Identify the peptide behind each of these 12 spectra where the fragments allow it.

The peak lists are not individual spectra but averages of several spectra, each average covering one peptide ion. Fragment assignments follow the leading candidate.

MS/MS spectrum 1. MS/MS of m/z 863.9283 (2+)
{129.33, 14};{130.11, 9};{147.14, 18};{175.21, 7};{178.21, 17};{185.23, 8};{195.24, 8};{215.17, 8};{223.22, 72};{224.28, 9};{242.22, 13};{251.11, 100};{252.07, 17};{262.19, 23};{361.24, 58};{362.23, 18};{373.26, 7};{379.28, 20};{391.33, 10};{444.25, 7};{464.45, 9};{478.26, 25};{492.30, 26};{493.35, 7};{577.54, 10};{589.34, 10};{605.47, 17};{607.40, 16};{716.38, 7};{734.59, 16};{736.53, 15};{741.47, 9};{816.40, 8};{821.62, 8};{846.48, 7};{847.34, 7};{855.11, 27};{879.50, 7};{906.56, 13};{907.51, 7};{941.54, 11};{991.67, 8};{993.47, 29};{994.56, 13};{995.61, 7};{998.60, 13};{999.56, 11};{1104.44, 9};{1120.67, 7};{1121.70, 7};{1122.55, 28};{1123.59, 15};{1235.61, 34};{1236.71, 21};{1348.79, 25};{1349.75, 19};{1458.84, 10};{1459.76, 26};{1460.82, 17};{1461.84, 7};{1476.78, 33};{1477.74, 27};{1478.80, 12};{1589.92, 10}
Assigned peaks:
147.14 → y1 +K
262.19 → y2 +D
391.33 → y3 +E
478.26 → y4 +S
607.40 → y5 +E
736.53 → y6 +E
906.56 → y8 +GL
993.47 → y9 +S
1122.55 → y10 +E
1235.61 → y11 +I
1348.79 → y12 +I
1476.78 → y13 +Q
1589.92 → y14 +L
251.11 → b2 +HL
379.28 → b3 +Q
492.30 → b4 +I
605.47 → b5 +I
734.59 → b6 +E
821.62 → b7 +S
991.67 → b9 +GL
1120.67 → b10 +E
373.26 → y3-H2O
589.34 → y5-H2O
1104.44 → y10-H2O
1458.84 → y13-H2O
1459.76 → y13-NH3
361.24 → b3-H2O
716.38 → b6-H2O
223.22 → a2
464.45 → a4
577.54 → a5
855.11 → precursor-H2O++
493.35 → b4 isotope
907.51 → y8 isotope
994.56 → y9 isotope
1123.59 → y10 isotope
1236.71 → y11 isotope
1349.75 → y12 isotope
1460.82 → y13-NH3 isotope
1477.74 → y13 isotope
Top candidate: HLQIIESGLEESEDK
How sure: very strong
Also possible: none close
PTMs: none; Monoisotopic mass: 1725.8421 Da; Intensity explained: 78%; Stretches of unproven order: G8-L9

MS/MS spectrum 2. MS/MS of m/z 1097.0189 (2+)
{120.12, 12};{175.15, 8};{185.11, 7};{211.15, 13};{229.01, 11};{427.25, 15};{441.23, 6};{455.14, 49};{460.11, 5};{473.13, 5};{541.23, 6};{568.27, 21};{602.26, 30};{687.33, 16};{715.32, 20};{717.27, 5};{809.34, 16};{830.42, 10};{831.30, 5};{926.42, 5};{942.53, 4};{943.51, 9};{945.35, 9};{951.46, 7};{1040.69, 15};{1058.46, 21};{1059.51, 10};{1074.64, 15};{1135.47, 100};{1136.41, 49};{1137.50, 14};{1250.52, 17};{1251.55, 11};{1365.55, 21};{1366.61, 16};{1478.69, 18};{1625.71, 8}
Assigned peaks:
175.15 → y1 +R
809.34 → y8
951.46 → y10 +AA
1135.47 → y12 +PS
1250.52 → y13 +D
1365.55 → y14 +D
1478.69 → y15 +L
1625.71 → y16 +F
1040.69 → y20++
211.15 → b2 +IP
455.14 → b4 +ED
568.27 → b5 +L
715.32 → b6 +F
943.51 → b8 +LD
1058.46 → b9 +D
926.42 → b8-NH3
427.25 → a4
687.33 → a6
120.12 → imm. F
1059.51 → b9 isotope
1136.41 → y12 isotope
1251.55 → y13 isotope
Top candidate: IPEDLFLDDPSAASSGNTTSR
How sure: very strong
Also possible: none close
PTMs: none; Monoisotopic mass: 2192.0233 Da; Intensity explained: 76%; Stretches of unproven order: E3-D4, P10-S11, S14-S20

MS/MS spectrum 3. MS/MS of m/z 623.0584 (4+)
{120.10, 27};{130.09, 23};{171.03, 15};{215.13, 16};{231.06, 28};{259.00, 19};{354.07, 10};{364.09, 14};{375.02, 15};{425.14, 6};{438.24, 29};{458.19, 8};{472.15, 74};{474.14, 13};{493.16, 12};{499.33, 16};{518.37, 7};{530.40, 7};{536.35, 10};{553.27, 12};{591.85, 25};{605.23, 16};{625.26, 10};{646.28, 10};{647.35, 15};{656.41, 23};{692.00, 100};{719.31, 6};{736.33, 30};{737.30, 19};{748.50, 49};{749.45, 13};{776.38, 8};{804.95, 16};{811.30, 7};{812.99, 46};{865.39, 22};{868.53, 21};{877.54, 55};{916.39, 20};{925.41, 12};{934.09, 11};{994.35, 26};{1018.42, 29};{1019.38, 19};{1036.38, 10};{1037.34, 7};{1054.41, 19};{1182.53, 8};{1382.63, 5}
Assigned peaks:
438.24 → y3 +YKK
553.27 → y4 +D
925.41 → y7 +DKE
1054.41 → y8 +E
1182.53 → y9 +K
591.85 → y9++
656.41 → y10++ +E
1382.63 → y11 +A
692.00 → y11++
748.50 → y12++ +I
499.33 → y12+++
812.99 → y13++ +E
877.54 → y14++ +E
934.09 → y15++ +I
736.33 → b6
865.39 → b7 +E
994.35 → b8 +E
130.09 → y1-NH3
1036.38 → y8-H2O
647.35 → y10-H2O++
868.53 → y14-H2O++
474.14 → b4-H2O
605.23 → b5-H2O
719.31 → b6-NH3
646.28 → b16+++ or b11-NH3++
120.10 → imm. F
737.30 → b6 isotope
1037.34 → y8-H2O isotope
Top candidate: KTFDMIEEIAEKEDKEDYKK
How sure: very strong
Also possible: none close
PTMs: none; Monoisotopic mass: 2488.2043 Da; Intensity explained: 64%; Stretches of unproven order: K1-M5, D14-E16, Y18-K20

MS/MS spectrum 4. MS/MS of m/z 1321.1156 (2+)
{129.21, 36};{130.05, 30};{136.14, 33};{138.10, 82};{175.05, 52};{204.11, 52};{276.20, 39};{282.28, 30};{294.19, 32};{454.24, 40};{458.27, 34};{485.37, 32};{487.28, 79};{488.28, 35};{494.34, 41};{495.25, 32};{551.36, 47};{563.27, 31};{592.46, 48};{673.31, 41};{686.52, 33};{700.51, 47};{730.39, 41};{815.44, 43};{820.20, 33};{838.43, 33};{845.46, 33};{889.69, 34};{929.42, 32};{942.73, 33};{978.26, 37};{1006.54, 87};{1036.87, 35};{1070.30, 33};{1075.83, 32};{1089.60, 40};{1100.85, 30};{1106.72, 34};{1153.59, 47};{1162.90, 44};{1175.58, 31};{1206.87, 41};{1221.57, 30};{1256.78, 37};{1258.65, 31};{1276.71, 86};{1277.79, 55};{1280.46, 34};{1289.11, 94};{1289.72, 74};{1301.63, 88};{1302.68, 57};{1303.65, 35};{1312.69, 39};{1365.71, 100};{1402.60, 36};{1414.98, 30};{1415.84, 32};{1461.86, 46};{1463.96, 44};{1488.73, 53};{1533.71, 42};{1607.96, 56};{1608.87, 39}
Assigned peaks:
276.20 → y2 +EK
494.34 → y4 +AM[Oxidation]
551.36 → y5 +G
838.43 → y7 +TW
1006.54 → y9 +PA
1153.59 → y10 +F
1365.71 → y12 +PD
686.52 → b7
815.44 → b8 +E
929.42 → b9 +N
1175.58 → b11 +FV
1276.71 → b12 +T
1488.73 → b14 +PD
129.21 → y1-H2O
1258.65 → b12-H2O
1277.79 → b12 isotope
Top candidate: KGTNTSPENFVTPDFPATWGAM[Oxidation]EK
How sure: very strong
Also possible: none close
PTMs: oxidation on M22; Monoisotopic mass: 2640.2166 Da; Intensity explained: 28%; Stretches of unproven order: K1-P7, F10-V11, P13-D14, P16-A17, T18-W19, A21-M22, E23-K24

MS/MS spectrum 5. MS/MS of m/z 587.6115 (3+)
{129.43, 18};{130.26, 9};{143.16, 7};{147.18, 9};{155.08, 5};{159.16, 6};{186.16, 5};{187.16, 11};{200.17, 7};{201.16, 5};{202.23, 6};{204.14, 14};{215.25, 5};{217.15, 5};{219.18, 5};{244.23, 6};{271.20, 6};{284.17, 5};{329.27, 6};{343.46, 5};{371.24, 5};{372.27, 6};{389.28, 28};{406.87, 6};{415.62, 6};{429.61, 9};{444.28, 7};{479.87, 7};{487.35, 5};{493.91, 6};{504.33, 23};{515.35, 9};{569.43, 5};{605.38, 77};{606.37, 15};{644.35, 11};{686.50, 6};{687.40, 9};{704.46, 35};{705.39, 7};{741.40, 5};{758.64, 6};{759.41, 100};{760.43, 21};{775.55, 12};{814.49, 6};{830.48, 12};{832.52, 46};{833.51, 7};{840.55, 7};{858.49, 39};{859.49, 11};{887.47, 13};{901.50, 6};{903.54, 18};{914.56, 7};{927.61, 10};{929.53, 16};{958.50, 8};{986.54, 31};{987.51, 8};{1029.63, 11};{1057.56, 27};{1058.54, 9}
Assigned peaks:
147.18 → y1 +K
204.14 → y2 +G
389.28 → y4 +GQ
504.33 → y5 +D
605.38 → y6 +T
704.46 → y7 +V
775.55 → y8 +A
832.52 → y9 +G
903.54 → y10 +A
329.27 → b3 +GRD
515.35 → b4 +W
644.35 → b5 +E
759.41 → b6 +D
858.49 → b7 +V
929.53 → b8 +A
986.54 → b9 +G
493.91 → b9++
1057.56 → b10 +A
187.16 → y2-NH3
372.27 → y4-NH3
686.50 → y7-H2O
814.49 → y9-H2O
741.40 → b6-H2O
840.55 → b7-H2O
830.48 → a7
159.16 → imm. W
606.37 → y6 isotope
705.39 → y7 isotope
760.43 → b6 isotope
833.51 → y9 isotope
859.49 → b7 isotope
987.51 → b9 isotope
1058.54 → b10 isotope
Top candidate: GRDWEDVAGAVTDGQGK
How sure: very strong
Also possible: none close
PTMs: none; Monoisotopic mass: 1759.8125 Da; Intensity explained: 75%; Stretches of unproven order: G1-D3, G14-Q15

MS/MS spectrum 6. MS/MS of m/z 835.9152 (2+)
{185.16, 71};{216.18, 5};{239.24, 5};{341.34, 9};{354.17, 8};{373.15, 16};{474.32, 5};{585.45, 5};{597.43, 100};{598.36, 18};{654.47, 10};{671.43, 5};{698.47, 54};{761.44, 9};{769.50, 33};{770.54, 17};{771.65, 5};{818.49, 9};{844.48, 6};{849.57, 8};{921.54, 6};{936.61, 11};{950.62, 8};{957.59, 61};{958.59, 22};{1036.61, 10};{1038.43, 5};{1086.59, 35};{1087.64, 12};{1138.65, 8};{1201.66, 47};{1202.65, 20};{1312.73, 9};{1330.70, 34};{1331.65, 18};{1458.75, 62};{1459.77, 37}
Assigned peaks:
597.43 → y5
698.47 → y6 +T
769.50 → y7 +A
957.59 → y9 +ST
1086.59 → y10 +E
1201.66 → y11 +D
1330.70 → y12 +E
1458.75 → y14 +GA
341.34 → b4
585.45 → b6 +ED
1312.73 → y12-H2O
185.16 → a2
598.36 → y5 isotope
770.54 → y7 isotope
958.59 → y9 isotope
1087.64 → y10 isotope
1202.65 → y11 isotope
1331.65 → y12 isotope
1459.77 → y14 isotope
Top candidate: IVGAEDESTATPVPER
How sure: very strong
Also possible: none close
PTMs: none; Monoisotopic mass: 1669.8159 Da; Intensity explained: 83%; Stretches of unproven order: I1-V2, G3-A4, S8-T9, P12-R16

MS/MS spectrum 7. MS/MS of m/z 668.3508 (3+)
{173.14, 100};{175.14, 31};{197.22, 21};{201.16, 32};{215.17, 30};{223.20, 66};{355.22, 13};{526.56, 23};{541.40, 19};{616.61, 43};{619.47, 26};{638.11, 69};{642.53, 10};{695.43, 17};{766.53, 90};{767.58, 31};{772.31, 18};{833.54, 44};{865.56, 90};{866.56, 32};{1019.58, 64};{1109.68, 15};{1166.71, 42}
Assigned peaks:
1109.68 → y10
1166.71 → y11 +G
619.47 → b6
766.53 → b15++
223.20 → a2
526.56 → y9++ or b11++
Top candidate: HIVLVGSMGGTDINHPLN[Deamidated]K
How sure: weak
Also possible: HIVLVGSMGGTDIN[Deamidated]HPLNK [very weak]
The peaks do not settle the modification site.

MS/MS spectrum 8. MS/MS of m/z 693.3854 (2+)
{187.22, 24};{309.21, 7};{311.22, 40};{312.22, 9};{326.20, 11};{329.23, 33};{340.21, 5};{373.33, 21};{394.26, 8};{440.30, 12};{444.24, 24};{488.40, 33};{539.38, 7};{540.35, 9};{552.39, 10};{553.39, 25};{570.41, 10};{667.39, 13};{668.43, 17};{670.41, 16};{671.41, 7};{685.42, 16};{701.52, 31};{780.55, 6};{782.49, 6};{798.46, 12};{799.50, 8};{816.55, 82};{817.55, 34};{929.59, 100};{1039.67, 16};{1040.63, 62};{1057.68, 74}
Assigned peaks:
373.33 → y3 +ILK
488.40 → y4 +D
701.52 → y6 +NV
816.55 → y7 +D
929.59 → y8 +I
1057.68 → y9 +Q
329.23 → b4
570.41 → b6 +QI
685.42 → b7 +D
798.46 → y7-H2O
1039.67 → y9-H2O
1040.63 → y9-NH3
311.22 → b4-H2O
440.30 → b5-NH3
552.39 → b6-H2O
553.39 → b6-NH3
667.39 → b7-H2O
668.43 → b7-NH3
782.49 → b8-NH3
817.55 → y7 isotope
Top candidate: GGTIQIDNVDILK
How sure: very strong
Also possible: none close
PTMs: none; Monoisotopic mass: 1384.7562 Da; Intensity explained: 82%; Stretches of unproven order: G1-I4, N8-V9, I11-K13

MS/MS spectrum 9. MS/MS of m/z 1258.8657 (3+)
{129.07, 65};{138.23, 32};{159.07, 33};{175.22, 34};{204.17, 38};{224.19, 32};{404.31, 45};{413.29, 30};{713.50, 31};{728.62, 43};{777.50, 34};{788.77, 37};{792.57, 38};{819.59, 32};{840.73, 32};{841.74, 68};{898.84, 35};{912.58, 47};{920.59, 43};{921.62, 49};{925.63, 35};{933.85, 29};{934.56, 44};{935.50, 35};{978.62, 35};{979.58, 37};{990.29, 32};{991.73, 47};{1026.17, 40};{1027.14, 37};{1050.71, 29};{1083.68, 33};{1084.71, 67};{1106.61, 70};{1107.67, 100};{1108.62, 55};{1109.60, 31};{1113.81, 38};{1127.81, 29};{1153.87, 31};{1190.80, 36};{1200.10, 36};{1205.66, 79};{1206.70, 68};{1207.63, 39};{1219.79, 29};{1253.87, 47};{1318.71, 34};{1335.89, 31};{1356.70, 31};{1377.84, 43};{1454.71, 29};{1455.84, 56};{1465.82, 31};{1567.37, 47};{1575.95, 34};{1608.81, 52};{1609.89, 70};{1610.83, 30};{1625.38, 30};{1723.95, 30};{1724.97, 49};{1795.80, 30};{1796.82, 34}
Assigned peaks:
175.22 → y1 +R
777.50 → y5
979.58 → y7 +N[Deamidated]S
1050.71 → y8 +A
1107.67 → y9 +G
1465.82 → y13
1609.89 → y15 +GS
1724.97 → y16 +D
1795.80 → y17 +A
898.84 → y17++
1454.71 → b12
933.85 → b15++ +PEW
1026.17 → b17++ +IA
1083.68 → b18++ +D
159.07 → imm. W
1108.62 → y9 isotope
1610.83 → y15 isotope
1796.82 → y17 isotope
Top candidate: GPSTWDDFC[Carbamidomethyl]HNHPEWIADGSSGDVGAN[Deamidated]SYYLYR
How sure: moderate
Also possible: GPSTWDDFC[Carbamidomethyl]HN[Deamidated]HPEWIADGSSGDVGANSYYLYR [very weak]
The peaks do not settle the modification site.

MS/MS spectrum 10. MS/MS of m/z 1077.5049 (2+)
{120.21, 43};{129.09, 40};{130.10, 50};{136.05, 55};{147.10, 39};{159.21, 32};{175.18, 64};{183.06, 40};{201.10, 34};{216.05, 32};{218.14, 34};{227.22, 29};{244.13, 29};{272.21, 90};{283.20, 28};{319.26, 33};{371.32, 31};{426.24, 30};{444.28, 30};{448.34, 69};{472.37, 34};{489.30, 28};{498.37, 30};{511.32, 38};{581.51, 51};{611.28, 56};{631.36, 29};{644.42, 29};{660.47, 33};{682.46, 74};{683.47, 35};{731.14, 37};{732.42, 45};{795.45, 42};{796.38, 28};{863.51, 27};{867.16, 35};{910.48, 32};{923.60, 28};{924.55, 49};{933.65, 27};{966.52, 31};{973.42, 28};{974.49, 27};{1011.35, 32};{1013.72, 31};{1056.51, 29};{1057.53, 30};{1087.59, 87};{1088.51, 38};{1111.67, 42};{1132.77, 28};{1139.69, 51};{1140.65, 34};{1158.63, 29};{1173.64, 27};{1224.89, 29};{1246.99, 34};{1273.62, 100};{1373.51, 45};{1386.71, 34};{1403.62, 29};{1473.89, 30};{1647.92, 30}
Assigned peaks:
147.10 → y1 +K
218.14 → y2 +A
448.34 → y4 +TE
611.28 → y5 +Y
682.46 → y6 +A
795.45 → y7 +L
924.55 → y8 +E
1087.59 → y9 +Y
1273.62 → y10 +W
1386.71 → y11 +L
1473.89 → y12 +S
1647.92 → y14 +SS
319.26 → b3 +FGN
129.09 → y1-H2O
489.30 → b5-H2O
863.51 → b9-H2O
136.05 → imm. Y
159.21 → imm. W
683.47 → y6 isotope
796.38 → y7 isotope
1088.51 → y9 isotope
Top candidate: FGNTSSSSLWYELAYTEAK
How sure: very strong
Also possible: none close
PTMs: none; Monoisotopic mass: 2152.9953 Da; Intensity explained: 38%; Stretches of unproven order: F1-N3, T4-S5, T16-E17

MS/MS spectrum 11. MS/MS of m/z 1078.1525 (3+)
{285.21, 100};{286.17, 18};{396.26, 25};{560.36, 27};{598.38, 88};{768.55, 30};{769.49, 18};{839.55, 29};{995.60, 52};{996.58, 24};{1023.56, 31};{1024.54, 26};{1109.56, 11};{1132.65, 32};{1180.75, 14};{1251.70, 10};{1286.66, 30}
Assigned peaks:
598.38 → y6
768.55 → y8 +AV
839.55 → y9 +A
995.60 → y11 +GV
1132.65 → y12 +H
285.21 → b2 +HF
560.36 → b4 +QF
1023.56 → b9
396.26 → b3-NH3
769.49 → y8 isotope
996.58 → y11 isotope
Top candidate: HFQFYSGGVFDGPC[Carbamidomethyl]GSELDHGVAAVGYGSSK
How sure: strong
Also possible: none close
PTMs: carbamidomethylation on C14; Monoisotopic mass: 3231.4356 Da; Intensity explained: 81%; Stretches of unproven order: H1-F2, Q3-F4, Y5-V9, F10-D19, G21-V22, A24-V25, G26-K31

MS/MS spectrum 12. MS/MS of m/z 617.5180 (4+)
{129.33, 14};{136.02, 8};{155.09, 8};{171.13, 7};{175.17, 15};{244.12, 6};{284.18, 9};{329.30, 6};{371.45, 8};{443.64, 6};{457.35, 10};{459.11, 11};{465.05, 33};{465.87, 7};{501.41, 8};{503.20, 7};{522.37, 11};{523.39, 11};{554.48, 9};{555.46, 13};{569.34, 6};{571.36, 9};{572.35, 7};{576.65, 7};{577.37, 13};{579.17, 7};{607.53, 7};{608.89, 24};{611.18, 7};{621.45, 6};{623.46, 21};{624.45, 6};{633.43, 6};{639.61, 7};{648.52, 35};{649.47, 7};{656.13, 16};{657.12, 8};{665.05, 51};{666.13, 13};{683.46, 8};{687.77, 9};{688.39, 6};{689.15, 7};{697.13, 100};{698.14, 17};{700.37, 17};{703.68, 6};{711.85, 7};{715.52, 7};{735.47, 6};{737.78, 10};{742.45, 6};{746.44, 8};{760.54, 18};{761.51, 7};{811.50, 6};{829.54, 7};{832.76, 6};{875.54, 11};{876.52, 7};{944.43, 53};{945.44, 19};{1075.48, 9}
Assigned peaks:
175.17 → y1 +R
522.37 → y4 +SFI
623.46 → y5 +T
760.54 → y6 +H
875.54 → y7 +D
555.46 → y9++ +SM[Oxidation]
648.52 → y11++ +GE
697.13 → y12++ +P
465.05 → y12+++
329.30 → b3 +KAE
457.35 → b5 +GA
571.36 → b6 +N
700.37 → b7 +E
829.54 → b8 +E
944.43 → b9 +D
1075.48 → b10 +M
742.45 → y6-H2O
665.05 → y17-H2O+++
683.46 → b7-NH3
624.45 → y5 isotope
761.51 → y6 isotope
876.52 → y7 isotope
945.44 → b9 isotope
Top candidate: KAEGANEEDMPGESM[Oxidation]DHTSFIR
How sure: very strong
Also possible: none close
PTMs: oxidation on M15; Monoisotopic mass: 2466.0428 Da; Intensity explained: 57%; Stretches of unproven order: K1-E3, G4-A5, G12-E13, S14-M15, S19-I21

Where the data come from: Organism of origin: Zea mays. Peptides were fragmented with HCD. Low-resolution MS/MS; allow 0.5 m/z on fragment masses.